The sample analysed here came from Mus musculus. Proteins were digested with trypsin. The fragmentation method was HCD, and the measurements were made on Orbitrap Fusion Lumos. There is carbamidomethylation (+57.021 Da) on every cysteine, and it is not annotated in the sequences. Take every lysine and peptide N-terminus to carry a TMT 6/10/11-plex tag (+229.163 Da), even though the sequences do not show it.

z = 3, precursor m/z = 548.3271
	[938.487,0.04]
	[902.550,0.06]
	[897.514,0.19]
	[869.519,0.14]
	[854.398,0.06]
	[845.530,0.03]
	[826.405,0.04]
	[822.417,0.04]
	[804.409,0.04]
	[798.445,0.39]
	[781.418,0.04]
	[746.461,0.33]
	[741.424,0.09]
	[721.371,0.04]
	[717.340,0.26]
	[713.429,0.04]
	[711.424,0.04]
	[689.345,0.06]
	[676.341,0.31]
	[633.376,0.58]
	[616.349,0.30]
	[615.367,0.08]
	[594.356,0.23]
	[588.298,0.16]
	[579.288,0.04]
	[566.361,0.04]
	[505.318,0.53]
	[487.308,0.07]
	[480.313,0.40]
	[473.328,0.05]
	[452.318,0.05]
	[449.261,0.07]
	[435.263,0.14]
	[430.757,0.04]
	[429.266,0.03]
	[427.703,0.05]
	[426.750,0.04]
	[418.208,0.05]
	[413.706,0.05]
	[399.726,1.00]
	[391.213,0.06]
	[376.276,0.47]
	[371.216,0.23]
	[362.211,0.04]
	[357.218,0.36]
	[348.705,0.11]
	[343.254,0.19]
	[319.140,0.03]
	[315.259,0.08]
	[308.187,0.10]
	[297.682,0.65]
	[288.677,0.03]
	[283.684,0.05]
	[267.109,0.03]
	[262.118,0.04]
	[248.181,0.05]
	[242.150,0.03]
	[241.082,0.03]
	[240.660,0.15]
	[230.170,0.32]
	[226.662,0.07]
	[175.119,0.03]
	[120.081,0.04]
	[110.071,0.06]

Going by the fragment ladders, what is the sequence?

A neutral mass of 1641.959 Da follows from the precursor at m/z 548.3271 with charge 3+.

y series | from C-terminus | start H2O + H+ (19.018):
y1 376.276: +357.258 = K(+229.16)
y2 505.318: +129.042 = E
y3 633.376: +128.058 = Q
y4 746.461: +113.085 = L/I
y5 845.530: +99.069 = V
y6 902.550: +57.020 = G
Interval from the last y ion to the full peptide (MH+): 740.42 = a gap (residues unknown)

Starting from a proton (1.007), the b series reads from the N-terminus:
b1 343.254: +342.247 = L/I with the terminal +229.16
b2 480.313: +137.059 = H
b3 594.356: +114.043 = N
b4 741.424: +147.068 = F
b5 798.445: +57.021 = G
b6 897.514: +99.069 = V

Result: IHNFGVIQEK, 1641.961 Da (calculated). The ladders do not distinguish L from I.

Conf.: very high, 99%
Assigned peaks:
110.071	imm. H
120.081	imm. F
230.170	tag ion
240.660	b(2)++
242.150	internal-IQ
262.118	internal-NF
288.677	b(3)-H2O++
297.682	b(3)++
308.187	y(3)-H2O++
315.259	a(1)
319.140	internal-NFG
343.254	b(1)
362.211	b(4)-H2O++
371.216	b(4)++
376.276	y(1)
391.213	b(5)-NH3++
399.726	b(5)++
418.208	internal-NFGV
449.261	b(6)++
452.318	a(2)
480.313	b(2)
487.308	y(2)-H2O
505.318	y(2)
566.361	a(3)
594.356	b(3)
615.367	y(3)-H2O
616.349	y(3)-NH3
633.376	y(3)
713.429	a(4)
741.424	b(4)
746.461	y(4)
781.418	b(5)-NH3
798.445	b(5)
845.530	y(5)
869.519	a(6)
897.514	b(6)
902.550	y(6)
Apparently also in the isolation window: WGDEHIPGSPYR/3 at m/z 548.28, with y(1) 175.119, y(5) 579.288, b(3) 588.298, y(6) 676.341, b(4) 717.340, b(5) 854.398